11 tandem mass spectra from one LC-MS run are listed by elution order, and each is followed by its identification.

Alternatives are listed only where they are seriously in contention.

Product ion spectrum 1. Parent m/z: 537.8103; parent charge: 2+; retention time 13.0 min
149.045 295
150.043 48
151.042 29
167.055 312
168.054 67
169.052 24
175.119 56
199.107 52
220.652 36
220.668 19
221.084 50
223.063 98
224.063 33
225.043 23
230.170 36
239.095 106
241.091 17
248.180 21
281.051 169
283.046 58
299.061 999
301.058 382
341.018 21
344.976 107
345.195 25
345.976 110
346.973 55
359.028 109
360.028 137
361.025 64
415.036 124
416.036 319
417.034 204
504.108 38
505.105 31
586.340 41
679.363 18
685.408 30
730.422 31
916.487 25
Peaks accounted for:
y1	175.12
intact tag	230.17
b1	345.20
b4	586.34
b5	685.41
y7	730.42
Top hit: (tmt)-DGAIVQSR 0.90
Chemical formula: C42[13C]4H80N13[15N]O15
Matched intensity: 5%
Neutral mass: 1073.606 Da

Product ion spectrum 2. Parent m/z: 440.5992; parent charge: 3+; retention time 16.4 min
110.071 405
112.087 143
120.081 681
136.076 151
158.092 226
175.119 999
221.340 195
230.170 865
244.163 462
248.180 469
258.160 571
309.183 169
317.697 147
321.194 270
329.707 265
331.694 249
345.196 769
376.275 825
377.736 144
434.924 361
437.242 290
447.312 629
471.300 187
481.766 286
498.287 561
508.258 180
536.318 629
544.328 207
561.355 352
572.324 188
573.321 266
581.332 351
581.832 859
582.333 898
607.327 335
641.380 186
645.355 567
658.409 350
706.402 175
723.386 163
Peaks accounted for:
imm(R-NH3)	112.09
imm(F)	120.08
intact tag	230.17
b2²⁺	258.16
y4-NH3²⁺	321.19
y4²⁺	329.71
b3²⁺	331.69
y1	376.28
precursor-NH3³⁺	434.92
b5²⁺	437.24
y2	447.31
b2-NH3	498.29
y3-NH3	544.33
y3	561.36
y4-NH3	641.38
b3-NH3	645.36
y4	658.41
Top hit: (tmt)-REFPNAK(tmt) 0.99
Chemical formula: C54[13C]8H100N14[15N]2O15
Matched intensity: 46%
From protein: Response regulator (DQK91_00685, A0A6P1ZPK3)
Residues: 69-75
Organism: Oceanidesulfovibrio marinus
Neutral mass: 1318.776 Da

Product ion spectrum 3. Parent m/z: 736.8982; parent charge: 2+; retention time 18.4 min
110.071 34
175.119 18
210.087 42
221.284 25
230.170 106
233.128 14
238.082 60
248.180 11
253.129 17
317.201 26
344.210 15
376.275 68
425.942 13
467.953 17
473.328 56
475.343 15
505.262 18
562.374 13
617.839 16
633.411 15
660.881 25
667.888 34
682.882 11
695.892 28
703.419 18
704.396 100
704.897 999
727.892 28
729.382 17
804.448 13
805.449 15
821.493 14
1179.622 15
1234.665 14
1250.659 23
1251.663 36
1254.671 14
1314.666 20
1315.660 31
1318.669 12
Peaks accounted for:
intact tag	230.17
b1	317.20
y1	376.28
y2	475.34
b3	505.26
y3	562.37
y4	633.41
precursor-CH4SO²⁺	704.90
precursor-H2O²⁺	727.89
y6	821.49
Top hit: (tmt)-SGMM(ox)STASVK(tmt) 0.85
Chemical formula: C55[13C]8H111N13[15N]2O20S2
Matched intensity: 63%
From protein: Sodium:proton antiporter (DQK91_07845, A0A6P1ZI81)
Residues: 108-117
Organism: Oceanidesulfovibrio marinus
Neutral mass: 1471.782 Da

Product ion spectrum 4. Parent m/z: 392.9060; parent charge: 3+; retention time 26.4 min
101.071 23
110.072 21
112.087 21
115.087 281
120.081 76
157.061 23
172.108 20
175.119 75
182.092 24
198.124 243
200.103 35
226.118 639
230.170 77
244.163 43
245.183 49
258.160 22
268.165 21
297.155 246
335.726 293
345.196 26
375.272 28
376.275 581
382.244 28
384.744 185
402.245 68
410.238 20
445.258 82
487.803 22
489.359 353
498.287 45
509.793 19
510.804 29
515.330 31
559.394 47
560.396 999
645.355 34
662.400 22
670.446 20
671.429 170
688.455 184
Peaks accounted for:
imm(R-NH3)	112.09
imm(F)	120.08
y1	175.12
intact tag	230.17
b2²⁺	258.16
y3	402.25
b5²⁺	445.26
b2-NH3	498.29
y4	515.33
b3-NH3	645.36
y5	662.40
Top hit: (tmt)-REFLNLR 0.90
Chemical formula: C50[13C]4H90N15[15N]O13
Matched intensity: 11%
From protein: CBS domain-containing protein (DQK91_06255, A0A6P1ZJS4)
Residues: 785-791
Organism: Oceanidesulfovibrio marinus
Neutral mass: 1175.696 Da

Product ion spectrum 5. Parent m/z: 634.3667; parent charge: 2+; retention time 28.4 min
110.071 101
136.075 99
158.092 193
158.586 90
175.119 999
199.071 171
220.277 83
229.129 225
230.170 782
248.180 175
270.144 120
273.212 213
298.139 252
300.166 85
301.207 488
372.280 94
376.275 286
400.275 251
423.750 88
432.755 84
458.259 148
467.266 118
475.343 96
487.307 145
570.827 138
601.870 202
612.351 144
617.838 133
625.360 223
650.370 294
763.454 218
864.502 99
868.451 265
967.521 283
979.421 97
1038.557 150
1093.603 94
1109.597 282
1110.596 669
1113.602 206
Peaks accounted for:
imm(Y)	136.08
y1-NH3	158.09
y1	175.12
y2-NH3	229.13
intact tag	230.17
a1	273.21
y3-NH3	300.17
b1	301.21
a2	372.28
b2	400.28
b3	487.31
precursor-H2O²⁺	625.36
b4	650.37
b5	763.45
b6	864.50
y8	868.45
y9	967.52
b9	1093.60
Top hit: (tmt)-AVSYLTSAAR 0.99
Chemical formula: C53[13C]4H95N14[15N]O17
Matched intensity: 57%
Neutral mass: 1266.719 Da

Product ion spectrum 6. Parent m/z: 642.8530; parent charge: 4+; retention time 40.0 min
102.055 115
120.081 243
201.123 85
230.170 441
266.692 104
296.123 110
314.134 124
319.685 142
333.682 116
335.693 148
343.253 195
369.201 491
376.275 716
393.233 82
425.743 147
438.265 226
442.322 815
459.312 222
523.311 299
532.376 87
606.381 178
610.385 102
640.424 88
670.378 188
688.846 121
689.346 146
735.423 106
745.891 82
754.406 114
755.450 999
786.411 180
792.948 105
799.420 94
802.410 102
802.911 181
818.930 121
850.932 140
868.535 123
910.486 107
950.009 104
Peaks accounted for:
imm(E)	102.06
imm(F)	120.08
intact tag	230.17
internal PTD-H2O	296.12
internal PTD	314.13
y3²⁺	335.69
b1	343.25
y1	376.28
b2	442.32
y2-CH4SO	459.31
y2	523.31
y3-CH4SO	606.38
b4	640.42
y3	670.38
y4-CH4SO	735.42
y9-CH4SO²⁺	754.41
b5	755.45
y9²⁺	786.41
b10²⁺	792.95
y4	799.42
y10-CH4SO²⁺	818.93
y10²⁺	850.93
b6	868.54
b13²⁺	950.01
Top hit: (tmt)-LVPTDIEDDK(tmt)GQEFM(ox)K(tmt) 0.99
Chemical formula: C105[13C]12H189N22[15N]3O36S
Matched intensity: 72%
From protein: DNA gyrase subunit B (gyrB, A0A6P1ZNB8)
Residues: 616-631
Organism: Oceanidesulfovibrio marinus
Neutral mass: 2567.383 Da

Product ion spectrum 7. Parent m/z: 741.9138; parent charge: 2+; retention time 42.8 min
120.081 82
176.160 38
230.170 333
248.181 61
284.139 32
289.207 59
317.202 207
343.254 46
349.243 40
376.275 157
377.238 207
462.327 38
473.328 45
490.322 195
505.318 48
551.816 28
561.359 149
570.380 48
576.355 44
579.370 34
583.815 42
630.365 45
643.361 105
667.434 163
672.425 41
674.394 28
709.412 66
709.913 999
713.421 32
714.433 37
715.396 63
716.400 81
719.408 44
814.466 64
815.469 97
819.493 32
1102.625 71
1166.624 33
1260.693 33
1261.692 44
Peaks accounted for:
imm(F)	120.08
intact tag	230.17
a1	289.21
b1	317.20
y1	376.28
y7-CH4SO²⁺	551.82
y7²⁺	583.82
y4-CH4SO	672.43
precursor-CH4SO²⁺	709.91
y4-NH3	719.41
y5-CH4SO	819.49
y7-CH4SO	1102.63
y7	1166.62
Top hit: (tmt)-SPWFM(ox)NVK(tmt) 0.90
Chemical formula: C64[13C]8H109N13[15N]2O16S
Matched intensity: 53%
Neutral mass: 1481.813 Da
Another precursor seems to contribute: (tmt)-IGWEVPPPK(tmt), 2+, precursor 740.95. Ions: y2 473.33, y3 570.38, y4 667.43, b4 715.40, b5 814.47

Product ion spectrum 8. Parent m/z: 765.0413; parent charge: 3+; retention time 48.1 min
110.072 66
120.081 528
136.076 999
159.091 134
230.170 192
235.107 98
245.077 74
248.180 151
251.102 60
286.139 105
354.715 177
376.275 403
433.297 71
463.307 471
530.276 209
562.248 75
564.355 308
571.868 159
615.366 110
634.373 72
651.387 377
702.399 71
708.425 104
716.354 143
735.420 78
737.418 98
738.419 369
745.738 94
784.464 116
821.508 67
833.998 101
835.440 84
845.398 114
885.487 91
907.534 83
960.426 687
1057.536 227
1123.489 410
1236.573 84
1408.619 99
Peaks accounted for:
imm(F)	120.08
imm(Y)	136.08
imm(W)	159.09
intact tag	230.17
internal FS	235.11
internal ED	245.08
internal IGD	286.14
y1	376.28
y2	463.31
b3	530.28
y3	564.36
y4	651.39
b4	716.35
y5	738.42
b5	845.40
y6	885.49
b6	960.43
y8	1057.54
b7	1123.49
b8	1236.57
b10	1408.62
Top hit: (tmt)-NADWEDYIGDFSSTSK(tmt) 0.99
Chemical formula: C96[13C]8H151N21[15N]2O35
Matched intensity: 77%
From protein: RNA polymerase factor sigma-54 (rpoN, A0A6P1ZBH7)
Residues: 80-95
Organism: Oceanidesulfovibrio marinus
Neutral mass: 2292.102 Da

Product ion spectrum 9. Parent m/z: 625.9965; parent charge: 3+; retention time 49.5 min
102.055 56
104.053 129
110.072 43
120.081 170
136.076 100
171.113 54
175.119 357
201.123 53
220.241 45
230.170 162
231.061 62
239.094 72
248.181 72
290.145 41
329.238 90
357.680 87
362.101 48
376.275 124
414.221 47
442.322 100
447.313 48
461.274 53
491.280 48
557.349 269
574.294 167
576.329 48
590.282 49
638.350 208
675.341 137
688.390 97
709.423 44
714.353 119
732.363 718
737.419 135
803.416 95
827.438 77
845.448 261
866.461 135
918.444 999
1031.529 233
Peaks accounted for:
imm(M)	104.05
internal IG	171.11
y1	175.12
intact tag	230.17
internal DD	231.06
y2	290.15
b1	329.24
y7-H2O²⁺	357.68
internal DMD	362.10
y8-H2O²⁺	414.22
b2	442.32
b3	557.35
y5	574.29
y6	675.34
b4	688.39
y7-H2O	714.35
y7	732.36
b5	803.42
y8-H2O	827.44
y8	845.45
b6	918.44
b7	1031.53
Top hit: (tmt)-VIDMDDIIGTGNIDR 0.99
Chemical formula: C76[13C]4H135N20[15N]O28S
Matched intensity: 74%
From protein: Polysaccharide export outer membrane protein (DQK91_16185, A0A6P1ZFG8)
Residues: 317-331
Organism: Oceanidesulfovibrio marinus
Neutral mass: 1874.968 Da

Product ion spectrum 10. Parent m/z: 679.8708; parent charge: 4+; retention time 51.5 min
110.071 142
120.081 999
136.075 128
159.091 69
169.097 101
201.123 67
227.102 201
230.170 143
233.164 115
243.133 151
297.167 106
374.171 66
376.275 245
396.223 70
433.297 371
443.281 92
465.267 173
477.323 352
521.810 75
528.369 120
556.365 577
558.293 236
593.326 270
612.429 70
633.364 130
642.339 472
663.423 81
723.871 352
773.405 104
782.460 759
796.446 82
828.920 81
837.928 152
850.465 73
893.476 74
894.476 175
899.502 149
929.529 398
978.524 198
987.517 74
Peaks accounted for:
imm(H)	110.07
imm(F)	120.08
imm(Y)	136.08
internal PA	169.10
internal SL	201.12
internal PE	227.10
intact tag	230.17
internal LE	243.13
y3²⁺	297.17
internal PEF	374.17
y1	376.28
y2	433.30
b3	443.28
a4	528.37
b4	556.37
y9²⁺	558.29
y3	593.33
y11²⁺	642.34
y12²⁺	723.87
y13²⁺	773.41
b6	782.46
y14-H2O²⁺	828.92
y14²⁺	837.93
y6	850.47
y15²⁺	894.48
b7	929.53
y8	978.52
Top hit: (tmt)-VGGLPEFLEVYPAHGAGSLC(cam)GK(tmt) 0.99
Chemical formula: C118[13C]8H196N28[15N]2O34S
Matched intensity: 82%
Neutral mass: 2715.454 Da

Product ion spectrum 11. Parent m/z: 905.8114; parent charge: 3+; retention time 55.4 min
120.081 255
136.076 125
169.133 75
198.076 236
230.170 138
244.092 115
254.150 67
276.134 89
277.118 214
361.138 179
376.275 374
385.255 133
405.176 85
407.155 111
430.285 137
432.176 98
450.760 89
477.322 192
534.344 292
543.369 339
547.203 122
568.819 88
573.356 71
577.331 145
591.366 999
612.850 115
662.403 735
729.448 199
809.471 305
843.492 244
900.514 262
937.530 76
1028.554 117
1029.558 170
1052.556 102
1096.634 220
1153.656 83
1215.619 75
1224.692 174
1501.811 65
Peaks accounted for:
imm(F)	120.08
imm(Y)	136.08
intact tag	230.17
internal DQ	244.09
internal GPV	254.15
internal QF	276.13
internal FE	277.12
y1	376.28
internal GAFE	405.18
internal YDQ	407.16
b2	430.29
y2	477.32
y3	534.34
b3	543.37
y4-H2O	573.36
y4	591.37
y5	662.40
b4	729.45
y6	809.47
b5	843.49
b6	900.51
y7	937.53
y8	1052.56
b8	1096.63
b9	1153.66
y9	1215.62
b10	1224.69
Top hit: (tmt)-TVLWNGPVGAFEYDQFAGGTK(tmt) 0.99
Chemical formula: C121[13C]8H189N27[15N]2O35
Matched intensity: 79%
From protein: Phosphoglycerate kinase (pgk, A0A6P1ZLI5)
Residues: 308-328
Organism: Oceanidesulfovibrio marinus
Neutral mass: 2714.412 Da

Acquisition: Sample from Oceanidesulfovibrio marinus. Experimental condition: run type: fraction series; strain: CS1; material: cells. The proteins underwent trypsin digestion. Fragmentation by HCD; spectra measured on Q Exactive Plus.